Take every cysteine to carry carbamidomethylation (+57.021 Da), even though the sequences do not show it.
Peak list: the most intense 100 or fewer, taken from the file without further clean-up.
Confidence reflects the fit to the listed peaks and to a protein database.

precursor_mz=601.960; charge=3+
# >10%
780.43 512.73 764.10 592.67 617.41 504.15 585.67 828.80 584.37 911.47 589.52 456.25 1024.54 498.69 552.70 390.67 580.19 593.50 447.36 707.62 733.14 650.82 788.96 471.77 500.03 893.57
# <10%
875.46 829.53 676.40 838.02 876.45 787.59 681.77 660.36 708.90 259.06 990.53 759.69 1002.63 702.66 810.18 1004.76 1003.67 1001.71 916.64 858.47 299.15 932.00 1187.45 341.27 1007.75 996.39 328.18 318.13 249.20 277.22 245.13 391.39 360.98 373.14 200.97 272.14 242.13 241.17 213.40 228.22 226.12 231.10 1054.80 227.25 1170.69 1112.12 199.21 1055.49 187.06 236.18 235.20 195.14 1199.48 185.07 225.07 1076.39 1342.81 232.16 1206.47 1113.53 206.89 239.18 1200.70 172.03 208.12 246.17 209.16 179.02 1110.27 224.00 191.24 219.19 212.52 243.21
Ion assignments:
373.14,y3-NH3
447.36,y7^2 or b8-H2O^2
456.25,b8^2
504.15,y4 or y8^2
512.73,b9^2
617.41,y5
650.82,b11^2
780.43,y6
829.53,b14^2
893.57,y7
911.47,b8
990.53,y8-NH3
1024.54,b9
What it could be:
1) VNHFDPSNIYINENK: 0.99
Modified residues: none
Formula: C80H118N22O26
Calculated mass: 1802.8588 Da
Matched intensity: 42%
Backbone bonds with an ion: 5 of 14
Order taken from the database: V1-N8, N12-N14

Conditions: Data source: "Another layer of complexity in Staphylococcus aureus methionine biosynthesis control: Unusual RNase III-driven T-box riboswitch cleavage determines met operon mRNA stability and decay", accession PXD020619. organism=Staphylococcus aureus subsp. aureus str. Newman. The sample: strain: Newman; material: cells; medium: chemically defined medium without methionine; treatment: methionine addition after methionine deprivation; dose: 10 mM methionine. Protein cleavage by trypsin. MS2 resolution: low (0.5 m/z tolerance).